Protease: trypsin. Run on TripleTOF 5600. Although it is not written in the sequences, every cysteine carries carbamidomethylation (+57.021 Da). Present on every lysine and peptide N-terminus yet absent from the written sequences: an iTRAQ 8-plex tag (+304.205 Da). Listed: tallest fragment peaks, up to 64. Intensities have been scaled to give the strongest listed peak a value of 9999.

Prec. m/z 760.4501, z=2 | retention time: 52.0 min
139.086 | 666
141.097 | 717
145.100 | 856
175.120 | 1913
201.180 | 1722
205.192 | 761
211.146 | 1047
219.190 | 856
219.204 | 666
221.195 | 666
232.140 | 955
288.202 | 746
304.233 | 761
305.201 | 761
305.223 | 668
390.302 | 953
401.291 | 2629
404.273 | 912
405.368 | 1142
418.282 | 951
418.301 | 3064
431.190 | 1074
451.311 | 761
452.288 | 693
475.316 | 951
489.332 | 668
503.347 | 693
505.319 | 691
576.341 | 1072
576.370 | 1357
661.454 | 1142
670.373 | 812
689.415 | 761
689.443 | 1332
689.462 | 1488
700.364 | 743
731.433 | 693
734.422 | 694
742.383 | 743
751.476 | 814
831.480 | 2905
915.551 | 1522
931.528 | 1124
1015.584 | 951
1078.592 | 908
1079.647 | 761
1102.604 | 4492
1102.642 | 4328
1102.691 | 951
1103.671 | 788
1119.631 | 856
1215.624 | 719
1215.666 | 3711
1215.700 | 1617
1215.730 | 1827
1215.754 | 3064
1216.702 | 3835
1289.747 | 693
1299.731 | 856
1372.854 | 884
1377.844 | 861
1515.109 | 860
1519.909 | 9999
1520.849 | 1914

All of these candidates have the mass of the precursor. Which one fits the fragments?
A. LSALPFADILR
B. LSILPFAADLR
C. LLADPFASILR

Best fit: A
For the b and y ions, the match counts are 11 for A, 5 for B and 6 for C.

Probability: 0.99
Fragment assignments:
175.120 → y1 +R
288.202 → y2 +L
401.291 → y3 +I
734.422 → y6 +FAD
831.480 → y7 +P
1015.584 → y9 +AL
1102.642 → y10 +S
418.301 → b1 +L
576.370 → b3 +SA
689.443 → b4 +L
1119.631 → b8
915.551 → b6-18
390.302 → a1
661.454 → a4